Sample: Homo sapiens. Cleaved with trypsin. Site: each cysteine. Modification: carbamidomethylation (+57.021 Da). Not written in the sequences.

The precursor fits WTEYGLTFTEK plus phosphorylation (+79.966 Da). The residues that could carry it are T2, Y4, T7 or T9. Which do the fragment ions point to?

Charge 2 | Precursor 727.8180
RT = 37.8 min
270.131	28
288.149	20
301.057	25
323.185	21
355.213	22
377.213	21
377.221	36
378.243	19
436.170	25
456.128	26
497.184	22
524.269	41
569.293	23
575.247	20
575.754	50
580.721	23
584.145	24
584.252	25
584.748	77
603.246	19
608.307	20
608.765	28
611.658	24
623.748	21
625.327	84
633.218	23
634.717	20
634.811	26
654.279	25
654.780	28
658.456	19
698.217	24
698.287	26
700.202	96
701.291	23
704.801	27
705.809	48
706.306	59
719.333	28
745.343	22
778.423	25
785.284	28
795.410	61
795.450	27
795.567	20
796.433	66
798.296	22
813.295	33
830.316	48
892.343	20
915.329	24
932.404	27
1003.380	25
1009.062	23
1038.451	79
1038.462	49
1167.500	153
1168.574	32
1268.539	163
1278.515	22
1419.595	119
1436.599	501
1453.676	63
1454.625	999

The ion evidence from y9++ at 584.252, y8+ at 1038.451 and y9+ at 1167.500 matches a modified Y4 and not a modification on T2. Localization to Y4 is in line with y5+ at 625.327, y7+ at 795.410 and b6+ at 830.316; localization to T7 is not. Take y5+ at 625.327, y7+ at 795.410 and b6+ at 830.316: this evidence fits Y4 and not T9. The modification lies on Y4, hence WTEY(+79.97)GLTFTEK.

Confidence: 0.99
Ion assignments:
ion	m/z
y4+	524.269
y5+	625.327
y7+	795.410
y8+	1038.451
y9+	1167.500
y9++	584.252
y10+	1268.539
b6+	830.316
y9-H2O++	575.247
precursor+	1454.625